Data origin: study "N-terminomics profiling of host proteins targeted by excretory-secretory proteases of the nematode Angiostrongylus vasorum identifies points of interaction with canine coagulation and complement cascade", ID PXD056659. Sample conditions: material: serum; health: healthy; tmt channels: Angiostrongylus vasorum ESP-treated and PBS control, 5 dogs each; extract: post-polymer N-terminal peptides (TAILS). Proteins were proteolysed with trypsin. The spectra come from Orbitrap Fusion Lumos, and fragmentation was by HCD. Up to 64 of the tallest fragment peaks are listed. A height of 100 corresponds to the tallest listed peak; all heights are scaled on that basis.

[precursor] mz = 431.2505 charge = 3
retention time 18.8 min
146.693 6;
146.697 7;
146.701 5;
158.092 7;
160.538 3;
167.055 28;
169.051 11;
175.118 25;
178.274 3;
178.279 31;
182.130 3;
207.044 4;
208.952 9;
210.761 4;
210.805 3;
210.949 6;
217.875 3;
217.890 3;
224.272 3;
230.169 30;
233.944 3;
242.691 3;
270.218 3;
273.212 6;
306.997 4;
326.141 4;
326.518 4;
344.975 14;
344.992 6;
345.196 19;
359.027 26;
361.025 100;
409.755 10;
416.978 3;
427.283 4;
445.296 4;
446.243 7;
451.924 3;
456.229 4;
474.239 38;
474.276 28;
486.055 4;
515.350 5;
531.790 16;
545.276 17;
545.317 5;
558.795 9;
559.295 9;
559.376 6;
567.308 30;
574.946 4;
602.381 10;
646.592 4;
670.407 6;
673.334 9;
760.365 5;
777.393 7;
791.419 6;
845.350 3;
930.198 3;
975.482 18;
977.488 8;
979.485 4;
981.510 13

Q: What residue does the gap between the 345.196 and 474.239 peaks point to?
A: The difference is 129.043, which corresponds to glutamate (E), residue mass 129.043.

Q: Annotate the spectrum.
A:
ion	m/z
b2+	474.24
tag ion	230.17
y6++	474.28
y1+	175.12
b1+	345.20
b3+	545.28
y5++	409.76
y3-NH3+	602.38
b4+	673.33
a2+	446.24
y1-NH3+	158.09
y2-NH3+	515.35
b5+	760.37
b2-H2O+	456.23

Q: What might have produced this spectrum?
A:
1. [+229.1629]-DEAQSK[+229.1629]R [high, 99%]

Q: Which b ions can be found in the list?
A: b1, b2, b3, b4 and b5.

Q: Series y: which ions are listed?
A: y1, y5 and y6.

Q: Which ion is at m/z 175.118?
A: The peak at m/z 175.118 belongs to y1+, i.e. the last residue (R), charge 1+.

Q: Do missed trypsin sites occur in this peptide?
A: Number missed: 1, directly after K6.